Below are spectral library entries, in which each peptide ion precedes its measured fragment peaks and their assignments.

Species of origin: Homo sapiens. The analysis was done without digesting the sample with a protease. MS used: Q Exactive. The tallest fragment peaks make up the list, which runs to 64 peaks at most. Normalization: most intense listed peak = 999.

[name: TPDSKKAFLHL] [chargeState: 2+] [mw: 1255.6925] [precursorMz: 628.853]
idx	ProductMz	Abund	ion
1	129.102	20
2	171.113	27	a2
3	199.108	25	b2
4	213.088	17
5	223.155	12
6	251.152	18	y2-H2O
7	269.161	133	y2
8	296.125	20	b3-H2O
9	314.134	35	b3
10	382.247	13	y3
11	401.168	17	b4
12	477.743	15
13	484.757	11
14	490.275	11
15	513.283	11
16	569.327	14	y10-H2O++
17	571.782	15
18	579.317	53
19	597.362	12
20	600.341	30	y5
21	675.425	15
22	728.446	48	y6
23	729.439	15
24	790.445	16
25	812.483	21
26	856.546	29	y7
27	875.467	11	b8
28	904.439	11
29	921.463	15
30	922.446	22
31	927.511	62
32	943.578	93	y8
33	944.556	14
34	970.535	19	b9-H2O
35	988.545	84	b9
36	1024.554	91
37	1035.644	112
38	1041.592	19
39	1042.570	32
40	1053.589	42
41	1058.597	140	y9
42	1081.584	59
43	1085.677	248
44	1097.617	72	a10
45	1107.593	61	b10-H2O
46	1125.605	336	b10
47	1143.616	210
48	1155.650	194	y10
49	1212.671	161
50	1238.697	222
51	1256.704	999	parent
END
Chance of being right: 99%

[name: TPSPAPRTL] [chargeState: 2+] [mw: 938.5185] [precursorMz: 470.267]
idx	ProductMz	Abund	ion
1	129.102	17
2	132.102	52	y1
3	141.102	29	internal-PA-CO
4	155.081	12
5	157.097	66	internal-PS-CO
6	159.113	40
7	167.081	16	internal-PS-H2O
8	169.097	38	internal-PA
9	171.113	105	a2
10	181.097	10	b2-H2O
11	185.092	117	internal-PS
12	187.108	12
13	199.108	163	b2
14	203.138	13
15	238.119	37	internal-SPA-H2O
16	254.162	13	internal-PR
17	256.129	26	internal-SPA
18	268.129	22	b3-H2O
19	286.139	60	b3
20	343.202	21
21	404.209	13
22	404.711	16
23	410.734	11	y8-H2O++
24	414.235	28
25	419.242	19
26	486.303	197	y4
27	517.310	13
28	525.307	23
29	534.277	14
30	541.310	28
31	552.289	29
32	555.277	14
33	557.341	102	y5
34	588.336	10
35	621.309	16
36	642.367	14
37	643.378	46
38	653.377	14
39	654.393	999	y6
40	683.383	26
41	685.398	53
42	708.379	13
43	718.361	37
44	723.413	85	y7-H2O
45	724.401	12	y7-NH3
46	730.405	26
47	736.374	31
48	740.428	18
49	741.426	572	y7
50	751.404	22
51	752.406	37
52	755.432	23
53	768.401	12
54	770.412	18
55	772.427	24
56	779.419	24
57	789.390	39
58	807.399	52
59	827.464	14
60	838.476	206	y8
61	851.472	15
62	867.458	28
63	921.517	56
64	939.545	200
END
Chance of being right: 99%

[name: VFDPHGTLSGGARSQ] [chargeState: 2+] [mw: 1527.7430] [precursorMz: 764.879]
idx	ProductMz	Abund	ion
1	120.081	10	imm F
2	166.061	17
3	207.124	17	internal-PH-CO
4	219.150	16	a2
5	235.118	72	internal-PH
6	247.144	15	b2
7	350.145	11	internal-DPH
8	362.172	33	b3
9	506.272	21	internal-PHGTL
10	560.781	15
11	564.260	18
12	566.291	15
13	566.782	17
14	568.291	28	a5
15	593.301	11	internal-PHGTLS
16	596.281	23	b5
17	596.377	10
18	636.865	21
19	646.899	17
20	648.321	13	b13++
21	662.325	118	y7
22	709.338	13
23	747.372	13
24	754.348	16	b7
25	756.371	22	parent-NH3++
26	775.404	93	y8
27	876.447	92	y9
28	916.452	14	y10-NH3
29	933.474	396	y10
30	986.536	26
31	1052.527	34	y11-H2O
32	1070.514	306	y11
33	1080.518	411
34	1149.574	419	y12-H2O
35	1167.585	999	y12
36	1273.719	33
37	1282.614	134	y13
38	1309.808	233
39	1429.679	42	y14
40	1439.662	30
41	1510.731	120
END
Chance of being right: 99%